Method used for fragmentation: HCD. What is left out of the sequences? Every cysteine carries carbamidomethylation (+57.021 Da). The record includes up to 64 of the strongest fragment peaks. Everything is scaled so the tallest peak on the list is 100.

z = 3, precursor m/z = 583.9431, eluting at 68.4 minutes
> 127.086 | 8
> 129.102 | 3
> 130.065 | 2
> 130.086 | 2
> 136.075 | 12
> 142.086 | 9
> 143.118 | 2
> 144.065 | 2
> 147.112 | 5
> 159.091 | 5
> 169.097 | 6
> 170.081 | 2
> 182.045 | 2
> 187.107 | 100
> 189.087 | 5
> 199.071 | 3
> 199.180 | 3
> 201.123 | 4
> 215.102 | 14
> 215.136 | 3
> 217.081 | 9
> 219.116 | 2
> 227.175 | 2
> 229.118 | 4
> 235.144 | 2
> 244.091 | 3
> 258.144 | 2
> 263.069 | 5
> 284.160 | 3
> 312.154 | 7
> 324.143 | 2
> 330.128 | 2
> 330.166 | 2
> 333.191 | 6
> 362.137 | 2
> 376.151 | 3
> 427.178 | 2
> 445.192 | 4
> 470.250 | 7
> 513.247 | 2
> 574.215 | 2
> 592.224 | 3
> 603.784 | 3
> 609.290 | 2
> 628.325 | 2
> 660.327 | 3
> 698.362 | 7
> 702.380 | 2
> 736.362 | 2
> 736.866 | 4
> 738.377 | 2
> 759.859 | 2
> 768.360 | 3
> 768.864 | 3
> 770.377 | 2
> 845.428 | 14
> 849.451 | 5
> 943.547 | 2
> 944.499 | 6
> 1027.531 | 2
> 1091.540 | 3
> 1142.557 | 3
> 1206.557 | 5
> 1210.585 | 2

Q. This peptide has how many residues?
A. Peptide length = 14 residues.

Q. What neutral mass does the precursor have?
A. The calculation (m/z − 1.00728) × 3 returns 1748.807 Da.

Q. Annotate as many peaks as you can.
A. 147.112: y1, 333.191: y2, 470.250: y3, 698.362: y5, 845.428: y6, 944.499: y7, 1091.540: y8, 1206.557: y9, 603.784: y9++, 660.327: y10++, 768.360: y12++, 215.102: b2, 330.128: b3, 129.102: y1-H2O, 130.086: y1-NH3, 1027.531: y8-CH4SO, 1142.557: y9-CH4SO, 628.325: y10-CH4SO++, 736.362: y12-CH4SO++, 187.107: a2, 189.087: internal-DT-CO, 199.071: internal-DT-H2O, 201.123: internal-LD-CO, 215.136: internal-TL, 217.081: internal-DT, 229.118: internal-LD, 263.069: internal-DM[+15.9949], 312.154: internal-DTL-H2O, 324.143: internal-HW, 330.166: internal-DTL, 362.137: internal-DM[+15.9949]V, 376.151: internal-LDM[+15.9949], 445.192: internal-DTLD, 513.247: internal-FLDH, 159.091: immonium W, 736.866: y12-CH4SO++ M+1, 768.864: y12++ M+1

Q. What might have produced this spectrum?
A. DVDTLDM[+15.9949]VFLDHWK
Match probability: 99%